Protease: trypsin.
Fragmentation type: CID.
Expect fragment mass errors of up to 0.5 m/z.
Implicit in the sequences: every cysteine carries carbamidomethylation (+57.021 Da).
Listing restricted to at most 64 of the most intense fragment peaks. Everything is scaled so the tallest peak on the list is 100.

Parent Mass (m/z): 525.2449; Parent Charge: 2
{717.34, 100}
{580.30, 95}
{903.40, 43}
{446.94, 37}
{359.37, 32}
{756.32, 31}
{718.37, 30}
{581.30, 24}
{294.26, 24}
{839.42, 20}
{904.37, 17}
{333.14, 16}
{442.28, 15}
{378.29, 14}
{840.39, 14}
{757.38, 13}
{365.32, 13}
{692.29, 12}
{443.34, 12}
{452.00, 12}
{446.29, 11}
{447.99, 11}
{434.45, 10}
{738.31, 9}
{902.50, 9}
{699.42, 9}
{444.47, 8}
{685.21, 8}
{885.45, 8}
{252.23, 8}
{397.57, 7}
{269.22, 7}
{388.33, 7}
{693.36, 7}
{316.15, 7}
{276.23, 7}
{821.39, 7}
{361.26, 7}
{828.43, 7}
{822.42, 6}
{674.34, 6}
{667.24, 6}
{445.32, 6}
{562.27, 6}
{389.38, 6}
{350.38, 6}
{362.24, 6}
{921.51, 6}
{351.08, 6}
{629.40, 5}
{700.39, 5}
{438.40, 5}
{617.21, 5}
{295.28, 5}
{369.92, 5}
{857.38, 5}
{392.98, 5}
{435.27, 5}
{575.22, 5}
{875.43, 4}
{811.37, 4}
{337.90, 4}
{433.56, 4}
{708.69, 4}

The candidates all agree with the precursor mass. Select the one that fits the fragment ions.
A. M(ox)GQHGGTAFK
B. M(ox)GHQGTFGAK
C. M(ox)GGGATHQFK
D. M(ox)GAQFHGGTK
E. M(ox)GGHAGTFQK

A. Number of matched b and y ions: 12 for A, 6 for B, 6 for C, 5 for D and 5 for E.

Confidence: 0.99
Peak identities: 276.23 y(2)-H2O+; 294.26 y(2)+; 316.15 b(3)-NH3+; 333.14 b(3)+; 359.37 y(7)++; 365.32 y(3)+; 442.28 a(4)+; 562.27 y(6)-H2O+; 580.30 y(6)+; 581.30 y(6)+ isotope; 667.24 b(7)-H2O+; 685.21 b(7)+; 699.42 y(7)-H2O+; 717.34 y(7)+; 718.37 y(7)+ isotope; 738.31 b(8)-H2O+; 756.32 b(8)+; 757.38 b(8)+ isotope; 828.43 y(8)-NH3+; 875.43 a(9)+; 902.50 y(9)+; 903.40 b(9)+; 904.37 b(9)+ isotope